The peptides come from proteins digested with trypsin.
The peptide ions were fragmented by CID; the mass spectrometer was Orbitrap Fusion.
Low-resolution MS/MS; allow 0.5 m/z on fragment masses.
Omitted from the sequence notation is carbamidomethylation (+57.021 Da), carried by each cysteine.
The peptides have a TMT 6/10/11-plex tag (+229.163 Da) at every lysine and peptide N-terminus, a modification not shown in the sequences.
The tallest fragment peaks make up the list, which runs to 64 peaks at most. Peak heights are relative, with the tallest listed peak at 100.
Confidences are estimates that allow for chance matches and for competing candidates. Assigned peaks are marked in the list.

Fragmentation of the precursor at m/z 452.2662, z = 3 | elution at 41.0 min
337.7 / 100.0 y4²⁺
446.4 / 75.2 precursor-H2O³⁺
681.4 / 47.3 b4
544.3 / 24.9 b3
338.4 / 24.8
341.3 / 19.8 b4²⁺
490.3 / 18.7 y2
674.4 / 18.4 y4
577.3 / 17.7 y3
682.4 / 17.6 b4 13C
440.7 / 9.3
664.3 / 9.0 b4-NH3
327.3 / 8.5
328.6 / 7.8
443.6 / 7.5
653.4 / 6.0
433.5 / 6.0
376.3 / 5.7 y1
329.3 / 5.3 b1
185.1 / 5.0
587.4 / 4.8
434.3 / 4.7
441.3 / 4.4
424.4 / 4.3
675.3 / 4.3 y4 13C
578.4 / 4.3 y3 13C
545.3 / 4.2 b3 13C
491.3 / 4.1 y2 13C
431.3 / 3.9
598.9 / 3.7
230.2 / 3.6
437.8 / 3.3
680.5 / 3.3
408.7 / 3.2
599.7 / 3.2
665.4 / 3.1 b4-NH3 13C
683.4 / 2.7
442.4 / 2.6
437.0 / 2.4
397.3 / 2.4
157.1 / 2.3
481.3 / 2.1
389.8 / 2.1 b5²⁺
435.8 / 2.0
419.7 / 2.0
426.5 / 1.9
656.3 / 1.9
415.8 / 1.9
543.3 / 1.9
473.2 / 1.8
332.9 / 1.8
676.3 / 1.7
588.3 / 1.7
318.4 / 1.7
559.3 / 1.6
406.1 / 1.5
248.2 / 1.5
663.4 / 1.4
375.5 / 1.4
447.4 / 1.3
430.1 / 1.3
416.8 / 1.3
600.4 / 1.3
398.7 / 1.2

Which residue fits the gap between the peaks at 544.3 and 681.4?
Gap: 137.1 | Match: histidine (H) | Residue mass: 137.1

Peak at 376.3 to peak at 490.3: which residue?
The gap is 114.0, which matches asparagine (N), residue mass 114.0.

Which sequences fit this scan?
VTNHPSNK (99%)